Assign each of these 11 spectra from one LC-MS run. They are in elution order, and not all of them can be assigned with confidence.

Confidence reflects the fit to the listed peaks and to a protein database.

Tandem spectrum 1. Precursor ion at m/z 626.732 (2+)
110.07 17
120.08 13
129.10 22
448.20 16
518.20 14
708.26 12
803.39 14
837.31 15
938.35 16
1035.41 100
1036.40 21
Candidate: not identified

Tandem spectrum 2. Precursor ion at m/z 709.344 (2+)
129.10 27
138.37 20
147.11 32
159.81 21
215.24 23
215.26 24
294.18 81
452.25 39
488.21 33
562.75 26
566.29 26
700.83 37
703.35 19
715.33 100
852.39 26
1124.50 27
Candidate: RSEN[Deamidated]INHNSAFK (prob. 0.75) or RSENIN[Deamidated]HNSAFK (prob. 0.20)
These differ only in where the modification sits.
Fragment annotation, assuming the first: 715.33 = b6, 294.18 = y2, 452.25 = y4, 700.83 = precursor-17(2+), 488.21 = b4, 147.11 = y1, 1124.50 = b10, 129.10 = y1-18, 852.39 = b7, 562.75 = b10(2+), 566.29 = y5, 703.35 = y6

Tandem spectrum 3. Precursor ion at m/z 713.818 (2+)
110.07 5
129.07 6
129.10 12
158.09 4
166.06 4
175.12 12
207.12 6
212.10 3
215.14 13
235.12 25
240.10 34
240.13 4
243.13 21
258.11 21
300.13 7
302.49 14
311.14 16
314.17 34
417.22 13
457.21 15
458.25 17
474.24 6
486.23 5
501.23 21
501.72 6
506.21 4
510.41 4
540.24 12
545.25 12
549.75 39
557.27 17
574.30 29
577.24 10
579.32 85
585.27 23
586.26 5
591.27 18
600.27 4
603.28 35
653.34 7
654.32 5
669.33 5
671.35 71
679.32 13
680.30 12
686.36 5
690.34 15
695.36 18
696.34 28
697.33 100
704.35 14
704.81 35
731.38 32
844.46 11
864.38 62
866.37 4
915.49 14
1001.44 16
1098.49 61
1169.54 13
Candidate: EQAPHC[Carbamidomethyl]IC[Propionamide]ANGR (prob. 0.70)
Fragment annotation: 864.38 = y7, 1098.49 = y9, 549.75 = y9(2+), 704.81 = precursor-18(2+), 240.10 = b2-18, 585.27 = y10(2+), 501.23 = y8(2+), 258.11 = b2, 591.27 = y5, 1001.44 = y8, 311.14 = b3-18, 704.35 = y6, 1169.54 = y10, 417.22 = y4, 545.25 = b5-18, 175.12 = y1, 110.07 = H immonium, 158.09 = y1-17

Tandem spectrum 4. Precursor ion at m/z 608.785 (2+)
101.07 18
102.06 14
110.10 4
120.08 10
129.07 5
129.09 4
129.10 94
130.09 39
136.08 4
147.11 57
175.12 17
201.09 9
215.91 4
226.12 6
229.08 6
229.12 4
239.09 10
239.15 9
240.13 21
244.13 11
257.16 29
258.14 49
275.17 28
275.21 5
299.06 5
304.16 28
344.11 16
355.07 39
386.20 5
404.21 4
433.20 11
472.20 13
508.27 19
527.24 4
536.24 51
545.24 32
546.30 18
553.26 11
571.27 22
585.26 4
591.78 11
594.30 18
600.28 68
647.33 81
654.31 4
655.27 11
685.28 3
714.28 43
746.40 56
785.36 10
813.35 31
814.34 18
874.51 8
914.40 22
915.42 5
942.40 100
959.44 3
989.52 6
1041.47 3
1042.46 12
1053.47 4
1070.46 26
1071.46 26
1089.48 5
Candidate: C[Pyro-carbamidomethyl]EGRVEVEQK (prob. 0.70)
Fragment annotation: 942.40 = b8, 129.10 = y1-18, 147.11 = y1, 258.14 = y2-17, 714.28 = b6, 130.09 = y1-17, 813.35 = b7, 257.16 = y2-18, 275.17 = y2, 1071.46 = b9 M+1, 1070.46 = b9, 914.40 = a8, 101.07 = Q immonium, 102.06 = E immonium, 1042.46 = a9, 785.36 = a7, 386.20 = y3-18, 404.21 = y3

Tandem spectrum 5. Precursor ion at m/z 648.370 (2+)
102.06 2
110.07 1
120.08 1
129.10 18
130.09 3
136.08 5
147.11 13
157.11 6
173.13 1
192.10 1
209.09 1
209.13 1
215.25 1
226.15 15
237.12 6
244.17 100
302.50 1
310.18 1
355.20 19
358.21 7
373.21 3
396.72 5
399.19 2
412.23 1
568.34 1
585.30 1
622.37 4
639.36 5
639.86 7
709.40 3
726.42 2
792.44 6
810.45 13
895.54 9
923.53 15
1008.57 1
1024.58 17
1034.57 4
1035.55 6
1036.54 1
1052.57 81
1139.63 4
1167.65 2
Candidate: RPASPISTIQ[Deamidated]PK (prob. 0.99)
Bonds covered: 8 of 11 | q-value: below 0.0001
Fragment annotation: 244.17 = y2, 1052.57 = b10, 355.20 = b7(2+), 129.10 = y1-18, 1024.58 = y10-18, 226.15 = y2-18, 923.53 = b9, 810.45 = b8, 147.11 = y1, 895.54 = a9, 639.86 = precursor-17(2+), 792.44 = b8-18, 1035.55 = b10-17, 396.72 = b8-18(2+), 639.36 = precursor-18(2+), 622.37 = b6, 1139.63 = y11, 1034.57 = b10-18, 373.21 = y3, 130.09 = y1-17, 709.40 = b7, 412.23 = b4

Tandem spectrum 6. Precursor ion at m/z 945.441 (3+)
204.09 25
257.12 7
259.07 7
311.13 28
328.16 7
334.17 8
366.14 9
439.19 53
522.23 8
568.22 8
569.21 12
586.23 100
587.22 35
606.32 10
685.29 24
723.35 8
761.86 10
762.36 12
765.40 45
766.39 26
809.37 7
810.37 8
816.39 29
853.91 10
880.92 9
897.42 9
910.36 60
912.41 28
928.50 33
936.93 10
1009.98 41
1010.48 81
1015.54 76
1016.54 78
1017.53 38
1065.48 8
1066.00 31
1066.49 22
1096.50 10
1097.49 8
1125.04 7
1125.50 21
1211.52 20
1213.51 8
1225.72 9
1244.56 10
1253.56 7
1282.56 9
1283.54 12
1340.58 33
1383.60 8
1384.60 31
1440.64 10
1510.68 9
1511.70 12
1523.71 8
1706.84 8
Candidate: Q[Deamidated]AQQMVQ[Deamidated]PQSPVAVSQSKPGC[Carbamidomethyl]YDNGK (prob. 0.20) or QAQQ[Deamidated]MVQ[Deamidated]PQSPVAVSQSKPGC[Carbamidomethyl]YDNGK (prob. 0.15) or QAQQMVQ[Deamidated]PQ[Deamidated]SPVAVSQSKPGC[Carbamidomethyl]YDNGK (prob. 0.15) or Q[Deamidated]AQQMVQPQSPVAVSQSKPGC[Carbamidomethyl]YDNGK at M+1 (prob. 0.10)
Fragment annotation, assuming the first: 1010.48 = y19(2+) M+1, 910.36 = y8, 439.19 = b4-18, 1009.98 = y19(2+), 1340.58 = y12, 1066.00 = y20-17(2+), 311.13 = b3-18, 1125.50 = y10, 853.91 = y16(2+), 1244.56 = y23-18(2+), 897.42 = y17(2+), 1510.68 = y14, 1706.84 = y16, 1065.48 = y20-18(2+), 1253.56 = y11, 328.16 = int AQQ

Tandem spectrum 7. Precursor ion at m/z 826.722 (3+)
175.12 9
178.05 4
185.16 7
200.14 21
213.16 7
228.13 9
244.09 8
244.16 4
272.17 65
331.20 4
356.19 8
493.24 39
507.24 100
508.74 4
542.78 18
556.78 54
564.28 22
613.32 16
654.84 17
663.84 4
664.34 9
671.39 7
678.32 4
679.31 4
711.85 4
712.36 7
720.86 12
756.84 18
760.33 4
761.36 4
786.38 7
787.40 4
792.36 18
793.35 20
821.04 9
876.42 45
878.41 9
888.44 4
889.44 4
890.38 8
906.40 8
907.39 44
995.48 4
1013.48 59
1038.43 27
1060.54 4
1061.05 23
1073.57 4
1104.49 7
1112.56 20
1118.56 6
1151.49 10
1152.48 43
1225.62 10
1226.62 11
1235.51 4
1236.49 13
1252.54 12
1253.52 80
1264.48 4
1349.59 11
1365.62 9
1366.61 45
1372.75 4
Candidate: DQTIRFDHVITNMNNN[Deamidated]YEPR (prob. 0.45) or DQTIRFDHVITNMN[Deamidated]NNYEPR (prob. 0.35) or DQTIRFDHVITNMNN[Deamidated]NYEPR (prob. 0.15)
These differ only in where the modification sits.
Fragment annotation, assuming the first: 507.24 = b8(2+), 1253.52 = y10, 272.17 = y2, 1013.48 = b8, 556.78 = b9(2+), 876.42 = b7, 1366.61 = y11, 907.39 = y7, 1152.48 = y9, 1038.43 = y8, 564.28 = y4, 793.35 = y6, 1112.56 = b9, 654.84 = b11-18(2+), 613.32 = b10(2+), 1236.49 = y10-17, 720.86 = b12(2+), 1226.62 = b10 M+1, 1349.59 = y11-17, 1225.62 = b10, 821.04 = precursor-17(3+), 175.12 = y1, 244.09 = b2, 213.16 = int VI, 786.38 = b13(2+), 185.16 = int VI-28, 712.36 = b12-17(2+), 679.31 = y5, 1235.51 = y10-18, 663.84 = b11(2+), 711.85 = b12-18(2+), 995.48 = b8-18

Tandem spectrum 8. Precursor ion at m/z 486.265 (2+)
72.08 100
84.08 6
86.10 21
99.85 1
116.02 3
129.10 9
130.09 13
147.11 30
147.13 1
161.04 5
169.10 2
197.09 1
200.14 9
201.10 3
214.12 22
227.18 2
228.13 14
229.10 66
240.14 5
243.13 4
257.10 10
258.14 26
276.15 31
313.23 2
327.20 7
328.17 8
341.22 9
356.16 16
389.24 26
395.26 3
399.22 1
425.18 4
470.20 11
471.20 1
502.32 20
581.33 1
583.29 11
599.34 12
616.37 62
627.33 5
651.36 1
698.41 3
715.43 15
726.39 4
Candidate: C[Pyro-carbamidomethyl]LVNLIEK (prob. 0.75)
Fragment annotation: 72.08 = V immonium, 229.10 = a2, 616.37 = y5, 276.15 = y2, 147.11 = y1, 389.24 = y3, 258.14 = y2-18, 214.12 = int VN, 86.10 = L/I immonium, 502.32 = y4, 356.16 = b3, 715.43 = y6, 228.13 = int NL, 130.09 = y1-17, 599.34 = y5-17, 470.20 = b4, 583.29 = b5, 257.10 = b2, 129.10 = y1-18, 341.22 = int NLI, 200.14 = int NL-28, 328.17 = a3, 327.20 = int LVN, 84.08 = K-17 immonium, 243.13 = int IE, 116.02 = a1, 698.41 = y6-17, 227.18 = int LI

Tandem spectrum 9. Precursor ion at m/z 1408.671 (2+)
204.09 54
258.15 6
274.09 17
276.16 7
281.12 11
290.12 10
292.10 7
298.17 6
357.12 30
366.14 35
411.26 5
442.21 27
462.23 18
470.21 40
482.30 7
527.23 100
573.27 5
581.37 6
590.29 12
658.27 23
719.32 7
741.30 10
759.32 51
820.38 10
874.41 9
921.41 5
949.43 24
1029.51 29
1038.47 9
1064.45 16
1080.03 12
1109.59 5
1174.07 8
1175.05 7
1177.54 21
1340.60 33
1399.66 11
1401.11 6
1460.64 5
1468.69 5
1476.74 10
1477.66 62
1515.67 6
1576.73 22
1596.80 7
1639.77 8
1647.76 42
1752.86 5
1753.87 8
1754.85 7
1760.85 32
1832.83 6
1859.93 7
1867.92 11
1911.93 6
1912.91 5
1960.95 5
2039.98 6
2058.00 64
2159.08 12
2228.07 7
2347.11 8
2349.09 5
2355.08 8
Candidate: LSPQTGTPGTTAVSSNRDPEDDGC[Carbamidomethyl]LLK (prob. 0.45)
Fragment annotation: 949.43 = y8, 1399.66 = precursor-18(2+), 1867.92 = b19, 820.38 = y7, 1753.87 = b18-17, 298.17 = b3, 1752.86 = b18-18

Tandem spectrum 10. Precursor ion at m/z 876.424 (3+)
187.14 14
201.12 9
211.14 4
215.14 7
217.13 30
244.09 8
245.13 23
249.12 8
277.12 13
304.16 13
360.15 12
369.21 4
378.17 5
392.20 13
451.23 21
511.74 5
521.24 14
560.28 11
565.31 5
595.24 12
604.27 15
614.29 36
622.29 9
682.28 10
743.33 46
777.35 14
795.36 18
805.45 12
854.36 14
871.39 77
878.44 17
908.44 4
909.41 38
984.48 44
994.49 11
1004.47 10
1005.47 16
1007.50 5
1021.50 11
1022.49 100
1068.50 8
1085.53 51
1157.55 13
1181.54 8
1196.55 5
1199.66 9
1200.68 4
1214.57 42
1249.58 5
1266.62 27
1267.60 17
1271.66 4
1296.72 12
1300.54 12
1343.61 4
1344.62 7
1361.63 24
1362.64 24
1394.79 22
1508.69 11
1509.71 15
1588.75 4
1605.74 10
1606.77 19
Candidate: NQ[Deamidated]DVHSINLPFFETLQEYFER (prob. 0.50) or N[Deamidated]QDVHSINLPFFETLQEYFER (prob. 0.45)
These differ only in where the modification sits.
Fragment annotation, assuming the first: 1022.49 = b9, 871.39 = y6, 1085.53 = y8, 743.33 = y5, 984.48 = y7, 1214.57 = y9, 909.41 = b8, 614.29 = y4, 217.13 = int PF-28, 1266.62 = b11, 1362.64 = y10 M+1, 1361.63 = y10, 245.13 = int PF, 451.23 = y3, 795.36 = b7, 1005.47 = b9-17, 1509.71 = y11 M+1, 187.14 = int TL-28, 777.35 = b7-18, 854.36 = y6-17, 521.24 = int PFFE, 304.16 = y2, 392.20 = int PFF, 277.12 = int FE, 360.15 = int FET-18, 595.24 = b5, 1508.69 = y11, 560.28 = b10(2+), 682.28 = b6, 1004.47 = b9-18, 1605.74 = y12, 201.12 = int SI, 622.29 = int PFFET, 1068.50 = y8-17, 249.12 = int FE-28, 244.09 = b2, 1344.62 = y10-17, 215.14 = int TL, 378.17 = int FET, 1196.55 = y9-18, 1249.58 = b11-17, 511.74 = b9(2+), 908.44 = y14-17(2+), 1588.75 = y12-17, 1343.61 = y10-18, 211.14 = int LP

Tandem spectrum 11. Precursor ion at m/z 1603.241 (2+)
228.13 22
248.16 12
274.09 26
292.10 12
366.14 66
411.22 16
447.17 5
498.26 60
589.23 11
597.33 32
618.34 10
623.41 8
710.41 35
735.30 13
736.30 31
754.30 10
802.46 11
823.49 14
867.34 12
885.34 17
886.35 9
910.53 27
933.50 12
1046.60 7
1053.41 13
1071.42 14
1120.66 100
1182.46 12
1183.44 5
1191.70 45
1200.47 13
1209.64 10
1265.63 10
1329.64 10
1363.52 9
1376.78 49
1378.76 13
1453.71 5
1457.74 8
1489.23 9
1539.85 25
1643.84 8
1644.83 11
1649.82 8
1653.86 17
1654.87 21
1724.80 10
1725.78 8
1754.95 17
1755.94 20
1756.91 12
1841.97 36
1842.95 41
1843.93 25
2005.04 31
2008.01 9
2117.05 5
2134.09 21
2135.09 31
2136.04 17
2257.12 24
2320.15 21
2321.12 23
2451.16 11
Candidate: EYANQ[Deamidated]FMWEYSTNYGQAPLSLLVSYTK at M+1 (prob. 0.60) or EYANQ[Deamidated]FMWEYSTN[Deamidated]YGQAPLSLLVSYTK (prob. 0.15) or EYAN[Deamidated]QFMWEYSTN[Deamidated]YGQAPLSLLVSYTK (prob. 0.15)
Fragment annotation, assuming the first: 1120.66 = y10, 498.26 = y4, 1376.78 = y13, 1191.70 = y11, 1841.97 = y17, 710.41 = y6, 597.33 = y5, 736.30 = b6-18, 2135.09 = y19 M+1, 2005.04 = y18, 910.53 = y8, 1539.85 = y14, 1654.87 = y15 M+1, 2134.09 = y19, 2320.15 = y20, 885.34 = b7, 1653.86 = y15, 1754.95 = y16, 411.22 = y3, 823.49 = y7, 1071.42 = b8, 1200.47 = b9, 1053.41 = b8-18, 248.16 = y2, 867.34 = b7-18, 1182.46 = b9-18, 589.23 = b5-18, 2451.16 = y21, 754.30 = b6, 1363.52 = b10, 623.41 = int PLSLLV, 2117.05 = y19-17, 447.17 = int MWE, 1183.44 = b9-17

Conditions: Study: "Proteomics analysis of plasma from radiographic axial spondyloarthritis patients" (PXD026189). This one is from Homo sapiens. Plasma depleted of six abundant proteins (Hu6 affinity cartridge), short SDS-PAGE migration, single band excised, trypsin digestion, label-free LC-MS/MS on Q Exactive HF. Protein cleavage by trypsin. Tandem mass spectra were obtained on Q Exactive HF.